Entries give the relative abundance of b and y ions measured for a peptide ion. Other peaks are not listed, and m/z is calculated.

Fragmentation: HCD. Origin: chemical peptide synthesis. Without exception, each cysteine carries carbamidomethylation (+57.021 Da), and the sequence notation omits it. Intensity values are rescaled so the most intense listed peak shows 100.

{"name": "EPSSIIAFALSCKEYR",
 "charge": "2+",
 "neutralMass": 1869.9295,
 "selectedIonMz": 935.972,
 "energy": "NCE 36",
 "peaks": [[1244.609,100,"y10"],[1357.693,63,"y11"],[1173.572,55,"y9"],[1026.504,51,"y8"],[955.467,31,"y7"],[842.383,28,"y6"],[338.182,23,"y2"],[401.167,16,"b4"],[175.119,13,"y1"],[514.251,7,"b5"],[467.225,5,"y3"],[755.350,5,"y5"],[679.350,4,"y11++"]]}

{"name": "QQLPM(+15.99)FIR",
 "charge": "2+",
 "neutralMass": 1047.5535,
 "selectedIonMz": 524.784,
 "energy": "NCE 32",
 "peaks": [[679.360,100,"y5"],[340.183,61,"y5++"],[792.444,31,"y6"],[257.124,18,"b2"],[435.271,12,"y3"],[175.119,11,"y1"],[582.307,9,"y4"],[370.208,5,"b3"],[396.725,5,"y6++"],[288.203,4,"y2"],[920.502,3,"y7"]]}

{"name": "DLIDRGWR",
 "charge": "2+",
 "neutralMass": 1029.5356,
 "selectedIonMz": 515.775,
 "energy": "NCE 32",
 "peaks": [[458.262,100,"y7++"],[287.664,61,"y4++"],[175.119,30,"y1"],[229.118,19,"b2"],[418.220,12,"y3"],[856.431,9,"b7"],[345.178,4,"y5++"],[401.720,4,"y6++"],[613.330,3,"b5"],[361.198,2,"y2"],[574.321,2,"y4"],[670.352,2,"b6"],[342.202,1,"b3"],[689.348,1,"y5"],[802.432,1,"y6"]]}

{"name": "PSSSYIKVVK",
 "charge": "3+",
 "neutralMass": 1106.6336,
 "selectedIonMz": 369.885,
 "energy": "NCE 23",
 "peaks": [[505.798,100,"y9++"],[462.282,32,"y8++"],[473.345,31,"y4"],[522.219,21,"b5"],[147.113,19,"y1"],[345.250,17,"y3"],[431.737,16,"b8++"],[418.766,15,"y7++"],[586.429,14,"y5"],[836.524,14,"y7"],[246.181,11,"y2"],[635.304,10,"b6"],[749.492,10,"y6"],[359.156,9,"b4"],[185.092,7,"b2"],[375.250,6,"y6++"],[481.271,6,"b9++"],[237.176,5,"y4++"],[293.718,5,"y5++"],[763.398,5,"b7"],[272.124,3,"b3"],[862.467,3,"b8"],[382.203,1,"b7++"],[923.556,1,"y8"]]}

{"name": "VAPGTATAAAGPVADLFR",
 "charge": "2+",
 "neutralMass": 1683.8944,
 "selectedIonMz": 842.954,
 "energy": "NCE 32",
 "peaks": [[874.478,100,"y8"],[1016.552,82,"y10"],[945.515,80,"y9"],[1087.589,55,"y11"],[1188.637,55,"y12"],[757.902,52,"y16++"],[817.457,39,"y7"],[435.271,31,"y3"],[1259.674,22,"y13"],[175.119,11,"y1"],[621.336,9,"y5"],[1417.743,9,"y15"],[740.394,8,"b9"],[550.298,7,"y4"],[1360.722,7,"y14"],[793.420,6,"y17++"],[1514.796,6,"y16"],[171.113,5,"b2"],[322.187,5,"y2"],[426.235,5,"b5"],[497.272,5,"b6"],[325.187,4,"b4"],[669.357,4,"b8"],[598.320,3,"b7"],[811.431,2,"b10"],[720.404,1,"y6"]]}

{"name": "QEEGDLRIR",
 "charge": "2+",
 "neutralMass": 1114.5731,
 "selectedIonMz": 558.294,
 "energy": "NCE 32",
 "peaks": [[279.198,100,"y4++"],[175.119,66,"y1"],[557.388,64,"y4"],[429.743,50,"y7++"],[365.222,41,"y6++"],[858.479,21,"y7"],[288.203,18,"y2"],[941.469,15,"b8"],[258.108,14,"b2"],[729.437,12,"y6"],[559.199,11,"b5"],[494.265,9,"y8++"],[828.385,8,"b7"],[471.238,7,"b8++"],[987.522,6,"y8"],[387.151,4,"b3"],[672.415,4,"y5"],[336.711,3,"y5++"],[444.173,3,"b4"],[444.304,3,"y3"]]}

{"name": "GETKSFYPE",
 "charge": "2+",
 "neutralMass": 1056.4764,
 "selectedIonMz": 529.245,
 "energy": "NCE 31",
 "peaks": [[245.113,100,"y2"],[813.378,21,"b7"],[650.314,5,"b6"],[187.071,4,"b2"],[871.420,4,"y7"],[408.177,3,"y3"],[770.372,2,"y6"],[148.060,1,"y1"],[288.119,1,"b3"],[503.246,1,"b5"]]}

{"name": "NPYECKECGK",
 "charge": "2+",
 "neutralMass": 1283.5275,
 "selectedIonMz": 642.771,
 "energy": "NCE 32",
 "peaks": [[585.750,100,"y9++"],[910.376,31,"y7"],[537.223,23,"y8++"],[781.333,23,"y6"],[1073.439,23,"y8"],[364.165,15,"y3"],[375.166,11,"b3"],[493.208,11,"y4"],[204.134,10,"y2"],[212.103,9,"b2"],[621.302,7,"y5"],[147.113,5,"y1"],[391.170,5,"y6++"],[504.209,5,"b4"],[1170.492,3,"y9"],[455.691,2,"y7++"],[921.377,2,"b7"],[792.334,1,"b6"]]}

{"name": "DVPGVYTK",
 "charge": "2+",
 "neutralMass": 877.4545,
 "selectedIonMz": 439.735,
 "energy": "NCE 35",
 "peaks": [[332.687,100,"y6++"],[567.314,61,"y5"],[664.366,61,"y6"],[411.224,43,"y3"],[147.113,41,"y1"],[248.160,29,"y2"],[215.103,14,"b2"],[510.292,12,"y4"]]}

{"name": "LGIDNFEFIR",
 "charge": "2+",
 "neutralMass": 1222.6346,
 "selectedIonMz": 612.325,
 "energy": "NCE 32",
 "peaks": [[940.452,100,"y7"],[825.425,22,"y6"],[1110.558,22,"y9"],[711.382,21,"y5"],[435.271,9,"y3"],[564.314,9,"y4"],[171.113,8,"b2"],[175.119,7,"y1"],[527.272,6,"y8++"],[1053.536,6,"y8"],[288.203,4,"y2"],[284.197,2,"b3"],[399.224,2,"b4"],[470.730,2,"y7++"]]}

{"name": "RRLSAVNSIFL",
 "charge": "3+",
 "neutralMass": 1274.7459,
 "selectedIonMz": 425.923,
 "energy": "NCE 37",
 "peaks": [[442.757,100,"b8++"],[399.241,98,"b7++"],[132.102,38,"y1"],[279.170,31,"y2"],[342.219,18,"b6++"],[797.474,14,"b7"],[499.299,12,"b9++"],[292.685,10,"b5++"],[683.431,7,"b6"],[884.506,7,"b8"],[850.467,5,"y8"],[584.363,4,"b5"],[257.166,2,"b4++"],[997.590,2,"b9"]]}

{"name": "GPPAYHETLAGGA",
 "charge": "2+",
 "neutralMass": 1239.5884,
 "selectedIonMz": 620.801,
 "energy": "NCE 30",
 "peaks": [[1086.521,100,"y11"],[147.076,79,"y2"],[1037.505,78,"b10"],[155.081,62,"b2"],[204.098,61,"y3"],[966.468,58,"b9"],[275.135,32,"y4"],[1094.526,27,"b11"],[519.256,18,"b10++"],[853.384,17,"b8"],[752.336,16,"b7"],[547.767,14,"b11++"],[623.294,14,"b6"],[755.368,12,"y8"],[483.738,11,"b9++"],[918.432,11,"y9"],[1151.548,10,"b12"],[576.278,9,"b12++"],[592.291,9,"y12++"],[252.134,7,"b3"],[388.219,7,"y5"]]}